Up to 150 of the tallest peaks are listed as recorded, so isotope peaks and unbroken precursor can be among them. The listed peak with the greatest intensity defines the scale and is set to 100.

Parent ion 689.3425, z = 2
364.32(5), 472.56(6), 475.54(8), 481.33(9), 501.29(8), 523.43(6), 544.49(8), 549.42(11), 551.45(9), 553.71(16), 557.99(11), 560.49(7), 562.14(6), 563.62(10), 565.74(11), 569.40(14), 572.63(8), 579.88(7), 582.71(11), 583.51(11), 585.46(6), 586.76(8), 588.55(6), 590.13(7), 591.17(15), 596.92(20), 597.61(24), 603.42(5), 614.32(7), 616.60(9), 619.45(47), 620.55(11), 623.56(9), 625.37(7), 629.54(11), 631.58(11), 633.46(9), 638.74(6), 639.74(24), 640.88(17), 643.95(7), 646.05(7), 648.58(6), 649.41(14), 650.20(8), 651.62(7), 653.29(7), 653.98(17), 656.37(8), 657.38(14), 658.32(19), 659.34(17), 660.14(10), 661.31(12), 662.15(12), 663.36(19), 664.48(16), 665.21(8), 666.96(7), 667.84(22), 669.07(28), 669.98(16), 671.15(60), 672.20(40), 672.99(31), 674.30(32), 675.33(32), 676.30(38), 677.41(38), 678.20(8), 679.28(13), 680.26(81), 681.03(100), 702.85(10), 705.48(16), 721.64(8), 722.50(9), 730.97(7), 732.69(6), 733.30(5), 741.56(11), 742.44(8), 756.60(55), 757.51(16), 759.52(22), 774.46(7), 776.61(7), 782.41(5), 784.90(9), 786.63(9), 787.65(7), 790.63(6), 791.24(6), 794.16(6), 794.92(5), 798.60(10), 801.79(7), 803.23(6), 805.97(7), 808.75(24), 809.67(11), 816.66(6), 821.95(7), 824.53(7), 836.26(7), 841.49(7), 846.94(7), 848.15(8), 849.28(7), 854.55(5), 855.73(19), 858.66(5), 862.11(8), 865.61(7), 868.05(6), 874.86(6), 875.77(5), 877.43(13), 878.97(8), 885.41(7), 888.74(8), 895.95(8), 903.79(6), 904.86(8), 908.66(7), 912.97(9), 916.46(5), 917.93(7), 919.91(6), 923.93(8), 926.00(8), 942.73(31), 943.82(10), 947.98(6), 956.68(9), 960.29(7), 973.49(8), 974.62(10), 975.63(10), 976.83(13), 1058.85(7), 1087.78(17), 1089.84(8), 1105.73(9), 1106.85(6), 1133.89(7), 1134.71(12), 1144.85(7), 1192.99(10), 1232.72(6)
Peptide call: ANSYSVHGSALGSK, probability 99%
Mods: none | Elemental formula: C58H92N18O21 | Precursor mass error: +1.5 ppm | Matched intensity: 20% | Bond coverage: 8 of 13 | Order not fixed by the main ion series: A1-S3, L11-K14
Assignments:
y5 475.54
b5 523.43
y7 619.45
y7 13C 620.55
p-H2O(2+) 680.26
b7-H2O 741.56
y8 756.60
y8 13C 757.51
b7 759.52
b8-H2O 798.60
b8 816.66
y9 855.73
y10 942.73
y10 13C 943.82
b10-H2O 956.68
b10 974.62
b11 or y11-H2O 1087.78
y11 1105.73
y11 13C 1106.85

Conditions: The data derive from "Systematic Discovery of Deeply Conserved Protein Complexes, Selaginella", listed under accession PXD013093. Organism(s): Selaginella moellendorffii. Sample conditions: run type: fraction series; material: green tissue; extract: native protein extract, size exclusion chromatography; fraction: SEC fraction 04. Protease: trypsin. Instrument: Orbitrap Fusion Lumos. MS2 resolution: low (0.5 m/z tolerance).